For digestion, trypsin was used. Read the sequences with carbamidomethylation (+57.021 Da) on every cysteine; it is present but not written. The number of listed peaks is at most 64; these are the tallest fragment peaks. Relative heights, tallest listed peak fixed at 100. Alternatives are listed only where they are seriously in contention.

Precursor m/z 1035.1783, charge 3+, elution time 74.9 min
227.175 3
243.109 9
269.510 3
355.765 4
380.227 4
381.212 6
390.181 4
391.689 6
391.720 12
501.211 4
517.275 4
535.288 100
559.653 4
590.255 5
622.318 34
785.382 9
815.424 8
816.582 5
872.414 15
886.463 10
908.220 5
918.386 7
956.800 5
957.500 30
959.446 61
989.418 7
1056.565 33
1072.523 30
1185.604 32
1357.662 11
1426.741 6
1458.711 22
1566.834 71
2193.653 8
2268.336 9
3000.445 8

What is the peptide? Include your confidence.
KQTDLTQAAVEFNQATGDLLSSYSPGSFK 0.99

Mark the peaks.
535.288,y5
959.446,y9
622.318,y6
1056.565,b10
1185.604,b11
957.500,b9
1072.523,y10
1458.711,y14
872.414,y8
1357.662,y13
886.463,b8
243.109,internal NQ
785.382,y7
815.424,b7
381.212,y3
517.275,y5-18
227.175,internal LL